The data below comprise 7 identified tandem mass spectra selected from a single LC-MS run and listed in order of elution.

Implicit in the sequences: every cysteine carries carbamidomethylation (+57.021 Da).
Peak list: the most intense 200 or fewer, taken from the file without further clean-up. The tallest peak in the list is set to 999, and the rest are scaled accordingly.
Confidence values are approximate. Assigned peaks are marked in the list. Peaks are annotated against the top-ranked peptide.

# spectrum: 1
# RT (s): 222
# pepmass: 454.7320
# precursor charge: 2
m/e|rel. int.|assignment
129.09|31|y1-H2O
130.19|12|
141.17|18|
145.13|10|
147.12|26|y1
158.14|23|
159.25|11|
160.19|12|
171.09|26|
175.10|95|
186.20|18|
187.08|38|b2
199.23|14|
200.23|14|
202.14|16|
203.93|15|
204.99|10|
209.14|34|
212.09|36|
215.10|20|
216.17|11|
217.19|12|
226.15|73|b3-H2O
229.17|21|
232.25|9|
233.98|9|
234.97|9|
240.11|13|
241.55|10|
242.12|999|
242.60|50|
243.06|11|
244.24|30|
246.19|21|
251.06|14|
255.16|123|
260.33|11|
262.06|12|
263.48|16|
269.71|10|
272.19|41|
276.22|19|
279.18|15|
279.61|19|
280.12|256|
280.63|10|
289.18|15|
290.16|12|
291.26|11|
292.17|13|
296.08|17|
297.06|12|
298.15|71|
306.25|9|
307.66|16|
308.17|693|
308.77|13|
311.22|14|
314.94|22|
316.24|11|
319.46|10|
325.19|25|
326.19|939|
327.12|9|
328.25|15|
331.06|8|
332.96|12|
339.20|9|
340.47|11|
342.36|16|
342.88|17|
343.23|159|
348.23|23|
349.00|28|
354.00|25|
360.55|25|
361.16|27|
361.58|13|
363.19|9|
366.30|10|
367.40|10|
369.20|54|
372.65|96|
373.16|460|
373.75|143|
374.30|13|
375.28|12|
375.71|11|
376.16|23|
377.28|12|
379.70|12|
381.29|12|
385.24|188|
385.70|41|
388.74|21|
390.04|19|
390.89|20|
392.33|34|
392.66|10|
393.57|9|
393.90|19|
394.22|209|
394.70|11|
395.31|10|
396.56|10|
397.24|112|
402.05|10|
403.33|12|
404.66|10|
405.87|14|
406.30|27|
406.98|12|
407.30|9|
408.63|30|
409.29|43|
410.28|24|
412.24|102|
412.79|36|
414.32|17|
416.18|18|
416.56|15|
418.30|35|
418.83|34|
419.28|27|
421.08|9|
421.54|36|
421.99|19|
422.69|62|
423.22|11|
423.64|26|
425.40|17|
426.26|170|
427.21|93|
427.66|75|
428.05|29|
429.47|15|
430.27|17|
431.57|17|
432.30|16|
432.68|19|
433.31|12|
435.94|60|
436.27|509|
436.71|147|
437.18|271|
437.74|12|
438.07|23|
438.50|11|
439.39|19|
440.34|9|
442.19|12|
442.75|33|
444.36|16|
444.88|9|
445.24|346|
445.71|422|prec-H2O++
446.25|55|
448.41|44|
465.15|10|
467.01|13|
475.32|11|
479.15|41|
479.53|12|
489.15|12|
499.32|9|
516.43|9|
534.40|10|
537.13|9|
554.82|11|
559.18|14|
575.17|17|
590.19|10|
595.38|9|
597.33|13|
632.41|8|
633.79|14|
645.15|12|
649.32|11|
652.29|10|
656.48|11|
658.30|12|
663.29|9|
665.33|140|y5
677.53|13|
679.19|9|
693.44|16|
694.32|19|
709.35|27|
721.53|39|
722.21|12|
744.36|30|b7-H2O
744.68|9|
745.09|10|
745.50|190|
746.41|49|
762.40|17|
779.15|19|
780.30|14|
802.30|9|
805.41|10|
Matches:
  EGGKSM(ox)RK [highly likely]
Mods: oxidation on M6 | Precursor mass error: -5.6 ppm | Observed mass: 907.449 Da

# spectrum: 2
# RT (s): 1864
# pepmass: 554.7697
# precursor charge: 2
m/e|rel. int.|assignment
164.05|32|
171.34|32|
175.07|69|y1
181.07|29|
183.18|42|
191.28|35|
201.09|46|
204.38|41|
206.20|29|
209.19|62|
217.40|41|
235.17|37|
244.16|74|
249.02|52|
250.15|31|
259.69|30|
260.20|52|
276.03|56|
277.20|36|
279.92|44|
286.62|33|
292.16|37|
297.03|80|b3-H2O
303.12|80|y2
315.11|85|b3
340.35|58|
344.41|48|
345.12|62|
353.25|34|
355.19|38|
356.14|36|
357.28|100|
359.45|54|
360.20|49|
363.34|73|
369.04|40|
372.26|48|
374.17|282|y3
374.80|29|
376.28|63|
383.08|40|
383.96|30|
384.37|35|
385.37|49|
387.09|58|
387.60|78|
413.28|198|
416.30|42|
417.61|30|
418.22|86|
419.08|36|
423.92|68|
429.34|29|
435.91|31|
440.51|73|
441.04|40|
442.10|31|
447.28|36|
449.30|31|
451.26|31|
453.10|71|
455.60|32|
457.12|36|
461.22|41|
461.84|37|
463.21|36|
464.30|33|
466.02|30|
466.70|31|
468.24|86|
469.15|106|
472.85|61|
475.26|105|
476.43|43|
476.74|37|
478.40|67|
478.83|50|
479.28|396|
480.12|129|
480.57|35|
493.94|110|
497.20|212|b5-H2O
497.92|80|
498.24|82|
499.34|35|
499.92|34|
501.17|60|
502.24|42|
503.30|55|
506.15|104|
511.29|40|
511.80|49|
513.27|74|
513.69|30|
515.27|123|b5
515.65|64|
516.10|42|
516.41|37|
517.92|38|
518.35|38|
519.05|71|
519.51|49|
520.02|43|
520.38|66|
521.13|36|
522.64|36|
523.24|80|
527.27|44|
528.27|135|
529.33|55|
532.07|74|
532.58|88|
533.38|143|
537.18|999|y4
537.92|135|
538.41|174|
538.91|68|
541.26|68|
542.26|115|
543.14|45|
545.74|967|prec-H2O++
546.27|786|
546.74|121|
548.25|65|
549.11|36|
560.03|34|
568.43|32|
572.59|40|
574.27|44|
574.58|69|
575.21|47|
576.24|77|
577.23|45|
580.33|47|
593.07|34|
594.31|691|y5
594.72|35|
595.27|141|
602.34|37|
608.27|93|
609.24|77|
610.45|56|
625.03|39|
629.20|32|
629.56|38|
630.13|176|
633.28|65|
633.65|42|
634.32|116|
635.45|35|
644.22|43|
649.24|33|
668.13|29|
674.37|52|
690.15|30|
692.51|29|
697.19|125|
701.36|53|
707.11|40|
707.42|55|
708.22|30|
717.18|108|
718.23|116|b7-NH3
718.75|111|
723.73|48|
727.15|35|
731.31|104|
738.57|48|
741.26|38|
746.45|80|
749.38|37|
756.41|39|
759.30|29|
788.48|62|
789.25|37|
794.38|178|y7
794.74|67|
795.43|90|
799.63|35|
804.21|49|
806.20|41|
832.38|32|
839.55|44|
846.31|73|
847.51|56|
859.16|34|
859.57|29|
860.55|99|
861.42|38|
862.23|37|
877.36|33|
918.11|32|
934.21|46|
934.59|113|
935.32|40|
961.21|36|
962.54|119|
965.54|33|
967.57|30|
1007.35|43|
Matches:
  EGQSLGYAQR [almost certain]
Mods: none | Precursor mass error: -5.4 ppm | Observed mass: 1107.525 Da

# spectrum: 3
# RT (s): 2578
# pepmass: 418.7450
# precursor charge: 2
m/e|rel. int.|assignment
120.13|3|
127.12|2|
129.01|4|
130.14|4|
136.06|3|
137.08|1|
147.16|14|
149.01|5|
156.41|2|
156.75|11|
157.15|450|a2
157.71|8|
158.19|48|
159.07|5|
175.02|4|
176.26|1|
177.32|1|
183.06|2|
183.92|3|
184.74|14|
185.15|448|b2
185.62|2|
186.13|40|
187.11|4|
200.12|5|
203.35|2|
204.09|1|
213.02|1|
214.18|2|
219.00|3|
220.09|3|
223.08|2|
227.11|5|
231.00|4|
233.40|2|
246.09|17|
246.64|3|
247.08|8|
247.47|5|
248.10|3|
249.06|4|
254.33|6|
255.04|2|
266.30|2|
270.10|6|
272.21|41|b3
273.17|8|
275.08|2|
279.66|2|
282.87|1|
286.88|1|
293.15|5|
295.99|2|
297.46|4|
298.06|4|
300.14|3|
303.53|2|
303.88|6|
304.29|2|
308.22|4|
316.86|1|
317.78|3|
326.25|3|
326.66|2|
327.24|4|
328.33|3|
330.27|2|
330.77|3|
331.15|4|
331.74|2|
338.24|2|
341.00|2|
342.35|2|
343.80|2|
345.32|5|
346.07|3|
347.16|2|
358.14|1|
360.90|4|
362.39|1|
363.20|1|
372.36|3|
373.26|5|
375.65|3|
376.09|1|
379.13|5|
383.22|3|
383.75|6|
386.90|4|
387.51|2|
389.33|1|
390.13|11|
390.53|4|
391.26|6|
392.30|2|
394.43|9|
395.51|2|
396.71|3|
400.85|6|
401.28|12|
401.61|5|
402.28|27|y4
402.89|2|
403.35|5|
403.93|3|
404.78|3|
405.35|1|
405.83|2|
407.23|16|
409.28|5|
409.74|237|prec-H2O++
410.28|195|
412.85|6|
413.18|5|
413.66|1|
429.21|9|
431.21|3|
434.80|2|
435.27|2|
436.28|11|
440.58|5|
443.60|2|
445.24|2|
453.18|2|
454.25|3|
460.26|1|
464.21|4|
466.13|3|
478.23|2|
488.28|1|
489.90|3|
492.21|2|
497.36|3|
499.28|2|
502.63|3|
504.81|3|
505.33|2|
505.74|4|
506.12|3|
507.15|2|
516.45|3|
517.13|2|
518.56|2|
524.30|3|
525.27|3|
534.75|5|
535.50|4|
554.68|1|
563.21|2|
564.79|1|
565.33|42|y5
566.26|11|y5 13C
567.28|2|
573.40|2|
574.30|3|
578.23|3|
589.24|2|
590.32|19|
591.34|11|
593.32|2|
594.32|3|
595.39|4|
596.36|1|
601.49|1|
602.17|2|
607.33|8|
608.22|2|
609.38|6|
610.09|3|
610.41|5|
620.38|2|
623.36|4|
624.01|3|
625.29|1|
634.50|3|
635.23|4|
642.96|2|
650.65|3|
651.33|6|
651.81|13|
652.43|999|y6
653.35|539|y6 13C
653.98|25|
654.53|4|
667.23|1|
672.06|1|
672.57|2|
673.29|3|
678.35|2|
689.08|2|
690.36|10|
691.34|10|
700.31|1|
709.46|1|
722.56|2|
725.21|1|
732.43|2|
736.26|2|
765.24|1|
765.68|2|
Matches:
  AISYGVVK [almost certain]
Mods: none | Precursor mass error: -5.9 ppm | Observed mass: 835.475 Da

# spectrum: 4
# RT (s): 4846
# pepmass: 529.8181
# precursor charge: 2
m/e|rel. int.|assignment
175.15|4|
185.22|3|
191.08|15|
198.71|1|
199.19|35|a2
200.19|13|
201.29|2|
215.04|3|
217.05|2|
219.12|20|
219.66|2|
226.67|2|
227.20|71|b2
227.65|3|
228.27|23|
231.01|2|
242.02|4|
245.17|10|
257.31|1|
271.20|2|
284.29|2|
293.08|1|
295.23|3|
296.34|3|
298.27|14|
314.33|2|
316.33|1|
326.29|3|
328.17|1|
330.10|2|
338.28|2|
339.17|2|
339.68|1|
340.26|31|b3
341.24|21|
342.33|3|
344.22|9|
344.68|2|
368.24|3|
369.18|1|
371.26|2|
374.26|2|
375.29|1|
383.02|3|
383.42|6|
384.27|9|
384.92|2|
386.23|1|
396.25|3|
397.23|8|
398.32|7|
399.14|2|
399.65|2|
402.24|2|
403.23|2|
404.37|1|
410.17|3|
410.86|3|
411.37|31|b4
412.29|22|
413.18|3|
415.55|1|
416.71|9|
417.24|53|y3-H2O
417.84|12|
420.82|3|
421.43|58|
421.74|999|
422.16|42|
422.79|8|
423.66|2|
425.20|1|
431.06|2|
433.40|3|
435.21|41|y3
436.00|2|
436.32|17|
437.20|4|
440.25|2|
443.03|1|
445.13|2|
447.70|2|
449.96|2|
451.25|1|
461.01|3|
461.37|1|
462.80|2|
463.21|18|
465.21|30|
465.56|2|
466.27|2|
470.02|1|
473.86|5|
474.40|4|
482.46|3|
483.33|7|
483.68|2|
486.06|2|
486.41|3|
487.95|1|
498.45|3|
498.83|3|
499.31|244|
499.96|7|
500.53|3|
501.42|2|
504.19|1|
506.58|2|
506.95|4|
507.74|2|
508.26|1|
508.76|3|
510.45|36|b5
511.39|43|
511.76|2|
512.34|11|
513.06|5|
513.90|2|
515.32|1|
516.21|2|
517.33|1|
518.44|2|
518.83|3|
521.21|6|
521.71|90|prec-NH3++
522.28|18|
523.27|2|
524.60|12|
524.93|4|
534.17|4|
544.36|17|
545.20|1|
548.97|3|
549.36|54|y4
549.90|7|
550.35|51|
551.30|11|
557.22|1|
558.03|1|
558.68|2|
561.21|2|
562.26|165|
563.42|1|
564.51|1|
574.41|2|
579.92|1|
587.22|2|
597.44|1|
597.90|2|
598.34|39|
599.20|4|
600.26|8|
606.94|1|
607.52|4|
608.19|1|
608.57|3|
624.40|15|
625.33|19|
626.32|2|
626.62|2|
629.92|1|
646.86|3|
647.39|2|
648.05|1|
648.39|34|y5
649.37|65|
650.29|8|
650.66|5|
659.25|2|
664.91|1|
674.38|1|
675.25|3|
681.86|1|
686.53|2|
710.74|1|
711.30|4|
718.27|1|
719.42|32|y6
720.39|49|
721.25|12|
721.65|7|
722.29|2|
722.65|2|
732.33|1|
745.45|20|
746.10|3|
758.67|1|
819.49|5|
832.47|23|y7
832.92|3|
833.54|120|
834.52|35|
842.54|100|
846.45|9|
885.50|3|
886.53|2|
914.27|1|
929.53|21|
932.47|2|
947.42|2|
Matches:
  LLLAVNPYR [highly likely]
Mods: none | Precursor mass error: -6.4 ppm | Observed mass: 1057.622 Da

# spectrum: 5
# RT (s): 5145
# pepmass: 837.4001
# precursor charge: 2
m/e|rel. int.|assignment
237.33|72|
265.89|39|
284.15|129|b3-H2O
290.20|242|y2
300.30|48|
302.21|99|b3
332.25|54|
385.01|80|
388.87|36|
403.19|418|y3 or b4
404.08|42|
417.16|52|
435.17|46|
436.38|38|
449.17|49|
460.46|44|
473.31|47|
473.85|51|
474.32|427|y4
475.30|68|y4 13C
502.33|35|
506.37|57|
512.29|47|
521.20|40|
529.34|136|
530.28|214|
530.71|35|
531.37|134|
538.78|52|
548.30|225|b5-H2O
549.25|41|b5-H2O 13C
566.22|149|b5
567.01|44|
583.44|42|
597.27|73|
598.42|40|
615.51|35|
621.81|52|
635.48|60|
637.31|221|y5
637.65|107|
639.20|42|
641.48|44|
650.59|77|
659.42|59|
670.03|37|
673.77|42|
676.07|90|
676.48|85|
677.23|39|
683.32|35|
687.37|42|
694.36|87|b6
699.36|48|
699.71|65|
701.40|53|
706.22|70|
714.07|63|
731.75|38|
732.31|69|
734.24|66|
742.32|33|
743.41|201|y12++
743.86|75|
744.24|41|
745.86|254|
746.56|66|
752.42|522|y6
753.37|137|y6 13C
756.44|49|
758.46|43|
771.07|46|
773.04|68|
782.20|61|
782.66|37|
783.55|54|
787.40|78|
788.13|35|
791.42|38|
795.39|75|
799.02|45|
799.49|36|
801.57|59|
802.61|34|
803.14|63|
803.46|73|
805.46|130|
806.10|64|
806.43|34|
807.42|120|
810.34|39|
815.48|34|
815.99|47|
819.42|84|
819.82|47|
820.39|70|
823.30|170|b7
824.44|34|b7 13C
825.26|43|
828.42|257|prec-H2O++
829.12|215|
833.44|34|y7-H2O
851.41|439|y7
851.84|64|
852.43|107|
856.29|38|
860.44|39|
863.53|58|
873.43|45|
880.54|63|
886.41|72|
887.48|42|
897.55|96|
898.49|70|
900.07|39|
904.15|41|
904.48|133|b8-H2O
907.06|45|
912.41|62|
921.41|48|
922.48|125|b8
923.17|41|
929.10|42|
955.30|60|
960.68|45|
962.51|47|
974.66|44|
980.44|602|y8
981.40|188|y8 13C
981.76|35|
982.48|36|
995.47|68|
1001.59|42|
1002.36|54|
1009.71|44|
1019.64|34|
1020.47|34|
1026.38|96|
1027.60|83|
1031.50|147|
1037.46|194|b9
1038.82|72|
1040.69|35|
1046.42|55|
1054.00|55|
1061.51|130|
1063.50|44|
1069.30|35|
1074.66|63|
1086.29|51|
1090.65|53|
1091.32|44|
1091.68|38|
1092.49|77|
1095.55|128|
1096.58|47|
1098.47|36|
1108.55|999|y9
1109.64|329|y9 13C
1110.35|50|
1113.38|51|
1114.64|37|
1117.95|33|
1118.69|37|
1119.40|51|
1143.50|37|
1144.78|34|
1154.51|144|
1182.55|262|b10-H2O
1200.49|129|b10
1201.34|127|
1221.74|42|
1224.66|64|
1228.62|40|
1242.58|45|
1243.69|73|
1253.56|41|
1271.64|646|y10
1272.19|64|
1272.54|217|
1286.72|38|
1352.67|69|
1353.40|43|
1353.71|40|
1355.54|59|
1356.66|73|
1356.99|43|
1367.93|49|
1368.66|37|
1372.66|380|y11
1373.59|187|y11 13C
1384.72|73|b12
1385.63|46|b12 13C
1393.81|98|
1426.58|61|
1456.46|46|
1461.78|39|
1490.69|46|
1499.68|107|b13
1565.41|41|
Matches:
  TSITYQEVDYAIDR [almost certain]
Mods: none | Precursor mass error: -5.2 ppm | Observed mass: 1672.786 Da

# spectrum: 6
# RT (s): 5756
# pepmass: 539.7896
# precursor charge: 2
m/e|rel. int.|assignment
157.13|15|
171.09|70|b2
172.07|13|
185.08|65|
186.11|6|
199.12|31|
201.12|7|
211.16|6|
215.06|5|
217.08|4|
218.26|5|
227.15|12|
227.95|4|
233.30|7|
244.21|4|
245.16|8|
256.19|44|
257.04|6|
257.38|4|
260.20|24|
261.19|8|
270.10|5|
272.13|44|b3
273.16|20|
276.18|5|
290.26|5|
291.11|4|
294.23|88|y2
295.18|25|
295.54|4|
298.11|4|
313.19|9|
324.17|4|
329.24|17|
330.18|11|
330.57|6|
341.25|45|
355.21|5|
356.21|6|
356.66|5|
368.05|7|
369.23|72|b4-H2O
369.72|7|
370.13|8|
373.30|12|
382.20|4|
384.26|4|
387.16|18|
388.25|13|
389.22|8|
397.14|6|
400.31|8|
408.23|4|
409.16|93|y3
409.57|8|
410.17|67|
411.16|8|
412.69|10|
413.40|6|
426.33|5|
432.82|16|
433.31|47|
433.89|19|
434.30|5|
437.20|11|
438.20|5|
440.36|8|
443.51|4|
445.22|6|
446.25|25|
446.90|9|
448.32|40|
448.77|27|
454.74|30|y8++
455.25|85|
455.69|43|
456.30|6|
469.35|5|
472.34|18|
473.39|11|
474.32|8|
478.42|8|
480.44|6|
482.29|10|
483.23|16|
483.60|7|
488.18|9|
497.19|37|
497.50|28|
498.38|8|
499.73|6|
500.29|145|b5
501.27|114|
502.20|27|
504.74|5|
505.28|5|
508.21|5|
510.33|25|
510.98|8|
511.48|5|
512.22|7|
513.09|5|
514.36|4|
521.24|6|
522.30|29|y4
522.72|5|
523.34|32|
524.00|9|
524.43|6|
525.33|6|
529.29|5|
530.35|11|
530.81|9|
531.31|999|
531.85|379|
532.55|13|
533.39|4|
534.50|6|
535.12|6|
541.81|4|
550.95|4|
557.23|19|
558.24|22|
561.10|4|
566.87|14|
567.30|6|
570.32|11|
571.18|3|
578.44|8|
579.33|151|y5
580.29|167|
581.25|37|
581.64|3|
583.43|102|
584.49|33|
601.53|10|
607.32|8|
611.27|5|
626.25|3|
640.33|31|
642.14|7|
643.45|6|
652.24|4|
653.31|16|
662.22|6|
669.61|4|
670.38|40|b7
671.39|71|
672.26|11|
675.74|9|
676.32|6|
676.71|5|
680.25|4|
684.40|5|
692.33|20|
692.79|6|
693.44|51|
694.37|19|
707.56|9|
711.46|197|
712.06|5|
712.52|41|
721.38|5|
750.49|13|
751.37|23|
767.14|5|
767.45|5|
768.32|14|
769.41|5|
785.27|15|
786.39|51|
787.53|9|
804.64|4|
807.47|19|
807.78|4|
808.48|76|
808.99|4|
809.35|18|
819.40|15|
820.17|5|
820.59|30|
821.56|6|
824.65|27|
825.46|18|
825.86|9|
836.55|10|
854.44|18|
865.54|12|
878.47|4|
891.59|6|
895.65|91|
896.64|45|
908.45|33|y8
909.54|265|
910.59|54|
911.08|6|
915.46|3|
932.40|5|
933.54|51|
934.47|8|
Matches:
  GLTDLGLDFK [almost certain]
Mods: none | Precursor mass error: -5.5 ppm | Observed mass: 1077.565 Da

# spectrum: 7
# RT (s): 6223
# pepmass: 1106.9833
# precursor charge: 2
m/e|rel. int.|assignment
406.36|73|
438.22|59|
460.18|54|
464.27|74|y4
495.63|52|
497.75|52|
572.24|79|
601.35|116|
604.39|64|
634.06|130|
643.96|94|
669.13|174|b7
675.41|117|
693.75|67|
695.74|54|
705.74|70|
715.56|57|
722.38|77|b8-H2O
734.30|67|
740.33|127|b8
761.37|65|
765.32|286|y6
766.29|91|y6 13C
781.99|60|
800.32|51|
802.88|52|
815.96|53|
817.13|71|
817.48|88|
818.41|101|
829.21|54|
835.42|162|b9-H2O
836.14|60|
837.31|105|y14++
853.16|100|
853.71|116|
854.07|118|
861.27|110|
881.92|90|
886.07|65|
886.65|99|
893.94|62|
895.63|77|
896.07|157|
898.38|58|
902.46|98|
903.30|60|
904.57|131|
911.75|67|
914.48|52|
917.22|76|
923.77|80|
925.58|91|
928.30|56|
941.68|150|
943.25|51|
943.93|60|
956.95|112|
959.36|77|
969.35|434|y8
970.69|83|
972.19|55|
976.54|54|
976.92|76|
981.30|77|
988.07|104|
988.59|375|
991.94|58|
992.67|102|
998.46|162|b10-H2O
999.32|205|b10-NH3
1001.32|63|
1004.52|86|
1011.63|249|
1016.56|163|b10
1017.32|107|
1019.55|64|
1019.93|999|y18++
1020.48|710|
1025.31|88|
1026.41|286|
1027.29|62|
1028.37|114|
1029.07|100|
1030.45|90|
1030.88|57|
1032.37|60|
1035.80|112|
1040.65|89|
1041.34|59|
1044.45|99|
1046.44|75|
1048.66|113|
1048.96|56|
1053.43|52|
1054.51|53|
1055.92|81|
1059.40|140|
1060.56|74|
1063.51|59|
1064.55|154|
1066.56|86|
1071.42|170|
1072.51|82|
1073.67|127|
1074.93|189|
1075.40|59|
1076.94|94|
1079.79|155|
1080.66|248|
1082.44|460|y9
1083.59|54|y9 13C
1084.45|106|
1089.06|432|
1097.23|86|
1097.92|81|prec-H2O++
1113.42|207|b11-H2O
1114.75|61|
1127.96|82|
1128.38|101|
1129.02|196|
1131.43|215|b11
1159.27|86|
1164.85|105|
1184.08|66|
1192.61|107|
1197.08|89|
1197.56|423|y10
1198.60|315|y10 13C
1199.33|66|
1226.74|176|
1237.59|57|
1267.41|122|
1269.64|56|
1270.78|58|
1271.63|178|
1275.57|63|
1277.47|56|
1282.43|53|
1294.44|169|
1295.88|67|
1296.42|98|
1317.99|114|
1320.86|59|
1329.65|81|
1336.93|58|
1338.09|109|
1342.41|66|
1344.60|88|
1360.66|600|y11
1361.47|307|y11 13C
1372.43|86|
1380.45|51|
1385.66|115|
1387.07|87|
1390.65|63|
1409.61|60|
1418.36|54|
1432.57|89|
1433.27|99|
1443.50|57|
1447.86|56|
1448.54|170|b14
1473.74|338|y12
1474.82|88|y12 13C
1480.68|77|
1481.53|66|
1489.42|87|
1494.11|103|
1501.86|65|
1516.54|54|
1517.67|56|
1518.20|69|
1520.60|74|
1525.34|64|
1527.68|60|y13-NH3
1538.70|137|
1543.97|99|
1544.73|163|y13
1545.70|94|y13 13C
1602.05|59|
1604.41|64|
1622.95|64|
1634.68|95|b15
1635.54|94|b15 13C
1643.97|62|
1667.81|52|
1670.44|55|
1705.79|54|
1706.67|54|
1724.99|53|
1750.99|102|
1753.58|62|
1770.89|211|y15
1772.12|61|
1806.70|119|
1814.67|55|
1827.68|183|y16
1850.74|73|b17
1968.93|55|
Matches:
  SSPNGPEALYDLGM(ox)WDTESK [almost certain]
Mods: oxidation on M14 | Precursor mass error: -5.0 ppm | Observed mass: 2211.952 Da

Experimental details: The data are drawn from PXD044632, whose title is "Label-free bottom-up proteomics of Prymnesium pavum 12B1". The specimen is from Prymnesium parvum. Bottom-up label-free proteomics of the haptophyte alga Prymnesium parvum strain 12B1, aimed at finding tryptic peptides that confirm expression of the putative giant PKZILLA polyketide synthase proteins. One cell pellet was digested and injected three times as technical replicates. Experimental condition: strain: 12B1; material: lyophilized cell pellet; extract: tryptic peptides (urea/SDS lysate). Enzyme used for proteolysis: trypsin. Data were collected with CID fragmentation on Orbitrap Fusion. MS2 resolution: low (0.5 m/z tolerance).